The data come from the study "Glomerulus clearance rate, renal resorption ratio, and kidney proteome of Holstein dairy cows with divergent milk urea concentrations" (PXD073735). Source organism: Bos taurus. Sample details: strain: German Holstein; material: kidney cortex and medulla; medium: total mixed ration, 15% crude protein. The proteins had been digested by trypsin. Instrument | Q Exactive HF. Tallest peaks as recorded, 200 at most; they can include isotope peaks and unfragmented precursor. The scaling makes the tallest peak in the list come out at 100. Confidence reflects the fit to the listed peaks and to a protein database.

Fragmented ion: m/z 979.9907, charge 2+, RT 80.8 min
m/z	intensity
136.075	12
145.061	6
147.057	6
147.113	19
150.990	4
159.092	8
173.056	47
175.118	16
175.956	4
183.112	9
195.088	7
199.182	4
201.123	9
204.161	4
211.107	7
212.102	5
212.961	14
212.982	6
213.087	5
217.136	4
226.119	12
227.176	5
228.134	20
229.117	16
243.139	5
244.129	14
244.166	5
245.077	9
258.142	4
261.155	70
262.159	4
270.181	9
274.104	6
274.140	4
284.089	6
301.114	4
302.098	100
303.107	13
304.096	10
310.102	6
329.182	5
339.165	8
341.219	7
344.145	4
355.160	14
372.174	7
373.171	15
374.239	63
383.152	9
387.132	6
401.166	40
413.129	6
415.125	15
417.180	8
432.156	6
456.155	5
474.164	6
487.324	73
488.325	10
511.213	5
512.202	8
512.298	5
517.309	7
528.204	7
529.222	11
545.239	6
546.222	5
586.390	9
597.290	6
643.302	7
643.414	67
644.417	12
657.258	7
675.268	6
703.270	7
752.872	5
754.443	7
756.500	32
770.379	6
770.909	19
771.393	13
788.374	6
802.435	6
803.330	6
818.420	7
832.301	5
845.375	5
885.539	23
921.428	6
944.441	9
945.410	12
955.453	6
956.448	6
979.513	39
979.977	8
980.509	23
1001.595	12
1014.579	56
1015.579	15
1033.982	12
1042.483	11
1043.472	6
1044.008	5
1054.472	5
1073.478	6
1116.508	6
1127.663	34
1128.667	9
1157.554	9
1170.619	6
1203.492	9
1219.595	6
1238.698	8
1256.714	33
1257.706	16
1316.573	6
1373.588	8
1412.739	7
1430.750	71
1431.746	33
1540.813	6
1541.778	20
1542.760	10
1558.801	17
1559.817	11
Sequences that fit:
1) GDEVQC(pam)EIEELGVIINK	0.99
Mods: propionamide on C6 | Formula: C83H139N21O31S | Calculated mass: 1957.9667 Da | Precursor mass error: +0.1 ppm | Share of listed intensity explained: 69% | Stretches of unproven order: G1-D2
Peaks accounted for: 145.061: a2, 147.113: y1, 173.056: b2, 199.182: int II-CO, 201.123: int EV-CO, 211.107: int EV-H2O, 227.176: int II, 228.134: int VQ, 229.117: int EV, 244.129: y2-NH3, 245.077: int DE, 261.155: y2, 262.159: y2 13C, 270.181: int LGV, 274.104: a3, 284.089: b3-H2O, 302.098: b3, 304.096: int C(pam)E, 341.219: int IIN, 344.145: int DEV, 372.174: int EIE, 373.171: a4, 374.239: y3, 383.152: b4-H2O, 401.166: b4, 417.180: int C(pam)EI, 432.156: int QC(pam)E, 487.324: y4, 488.325: y4 13C, 511.213: b5-H2O, 512.202: b5-NH3, 529.222: b5, 545.239: int QC(pam)EI, 546.222: int C(pam)EIE, 586.390: y5, 643.414: y6, 644.417: y6 13C, 703.270: b6, 756.500: y7, 770.909: y13-H2O(2+), 771.393: y13-NH3(2+), 832.301: b7, 885.539: y8, 945.410: b8, 1014.579: y9, 1015.579: y9 13C, 1127.663: y10, 1128.667: y10 13C, 1203.492: b10, 1238.698: y11-H2O, 1256.714: y11, 1316.573: b11, 1373.588: b12, 1412.739: y12-H2O, 1430.750: y12, 1431.746: y12 13C, 1540.813: y13-H2O, 1541.778: y13-NH3, 1558.801: y13, 1559.817: y13 13C